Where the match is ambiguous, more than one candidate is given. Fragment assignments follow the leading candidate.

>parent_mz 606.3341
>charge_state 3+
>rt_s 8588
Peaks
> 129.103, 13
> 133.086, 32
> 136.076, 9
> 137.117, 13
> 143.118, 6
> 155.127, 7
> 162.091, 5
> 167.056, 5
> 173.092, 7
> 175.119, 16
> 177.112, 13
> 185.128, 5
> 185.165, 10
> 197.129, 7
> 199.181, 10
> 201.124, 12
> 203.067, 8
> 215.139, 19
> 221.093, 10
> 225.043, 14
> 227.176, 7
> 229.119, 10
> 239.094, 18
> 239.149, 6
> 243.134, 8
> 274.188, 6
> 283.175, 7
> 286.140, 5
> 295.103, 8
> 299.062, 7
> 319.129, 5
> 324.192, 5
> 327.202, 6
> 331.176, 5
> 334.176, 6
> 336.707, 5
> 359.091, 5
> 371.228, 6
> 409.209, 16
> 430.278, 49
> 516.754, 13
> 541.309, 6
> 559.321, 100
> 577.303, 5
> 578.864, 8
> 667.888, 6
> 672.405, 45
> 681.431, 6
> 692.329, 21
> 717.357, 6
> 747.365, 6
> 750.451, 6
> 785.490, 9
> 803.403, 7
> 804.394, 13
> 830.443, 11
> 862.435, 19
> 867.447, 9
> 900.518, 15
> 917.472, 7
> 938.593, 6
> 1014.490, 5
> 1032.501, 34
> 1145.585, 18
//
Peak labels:
- y1, 175.119
- y2, 274.188
- y4, 430.278
- y5, 559.321
- y6, 672.405
- y6²⁺, 336.707
- y7, 785.490
- y8, 900.518
- b2, 203.067
- b6, 747.365
- b7, 804.394
- b8, 917.472
- b9, 1032.501
- b9²⁺, 516.754
- b10, 1145.585
- y5-H2O, 541.309
- b9-H2O, 1014.490
- int. LI-CO, 199.181
- int. DL-CO, 201.124
- int. IE-CO, 215.139
- int. LI, 227.176
- int. DL, 229.119
- int. IE, 243.134
- int. GLD, 286.140
- int. KW(ox), 331.176
First choice: SDLKW(ox)TGLDLIEGVVR, 0.70

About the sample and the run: The sample was obtained from Drosophila melanogaster. Sample details: strain: S2R+; material: cells; silac mix: Hakai knockdown (heavy) vs lacZ control knockdown (light), forward. The digestion used trypsin. Fragmentation was carried out by HCD, with Q Exactive Plus as the instrument.